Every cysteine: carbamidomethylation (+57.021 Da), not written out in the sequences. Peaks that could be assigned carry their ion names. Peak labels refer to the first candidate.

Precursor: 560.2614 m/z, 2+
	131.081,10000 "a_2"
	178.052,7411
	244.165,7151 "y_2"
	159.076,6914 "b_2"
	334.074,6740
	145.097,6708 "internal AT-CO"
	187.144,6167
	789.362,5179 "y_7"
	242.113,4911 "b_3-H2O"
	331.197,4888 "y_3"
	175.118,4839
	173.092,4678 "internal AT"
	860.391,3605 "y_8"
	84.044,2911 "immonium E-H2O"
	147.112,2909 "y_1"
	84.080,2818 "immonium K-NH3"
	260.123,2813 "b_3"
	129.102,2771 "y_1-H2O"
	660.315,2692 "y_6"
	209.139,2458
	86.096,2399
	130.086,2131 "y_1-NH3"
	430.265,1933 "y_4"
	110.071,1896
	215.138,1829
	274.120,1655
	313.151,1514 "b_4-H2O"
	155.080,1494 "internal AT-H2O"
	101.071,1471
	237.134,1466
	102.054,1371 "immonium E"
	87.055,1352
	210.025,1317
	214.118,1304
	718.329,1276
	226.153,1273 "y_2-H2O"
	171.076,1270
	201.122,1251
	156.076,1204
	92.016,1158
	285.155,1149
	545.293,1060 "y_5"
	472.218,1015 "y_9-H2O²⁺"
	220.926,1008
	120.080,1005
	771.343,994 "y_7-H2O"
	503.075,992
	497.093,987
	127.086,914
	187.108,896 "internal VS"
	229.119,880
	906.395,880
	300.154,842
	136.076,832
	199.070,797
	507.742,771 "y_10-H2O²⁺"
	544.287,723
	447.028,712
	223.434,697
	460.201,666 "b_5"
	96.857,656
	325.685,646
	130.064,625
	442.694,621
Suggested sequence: SATAEDDVSPK - confident
PTMs: none
Monoisotopic mass: 1118.5091 Da
Mass error: -0.8 ppm
Explained intensity: 58%
Bonds covered: 9 of 10
Taxon: Mus musculus
Termini: one end was not made by the enzyme
Order not shown by the fragments: S1-A2

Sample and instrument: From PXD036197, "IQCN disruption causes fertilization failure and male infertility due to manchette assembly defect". The specimen is from Mus musculus. The study examines how loss of the IQ-motif protein IQCN causes sperm head defects and fertilization failure. Calmodulin was immunoprecipitated from testes of wild-type and Iqcn knockout mice (two per group) and co-precipitated proteins were quantified label-free by LC-MS to find calmodulin-binding proteins altered by IQCN loss. Sample conditions: strain: C57BL/6J; material: testis; time: 8 weeks of age; extract: calmodulin immunoprecipitation eluate. enzyme=trypsin. The peptides were measured on Q Exactive HF. The software merged each recognised isotope cluster into one peak at charge 1.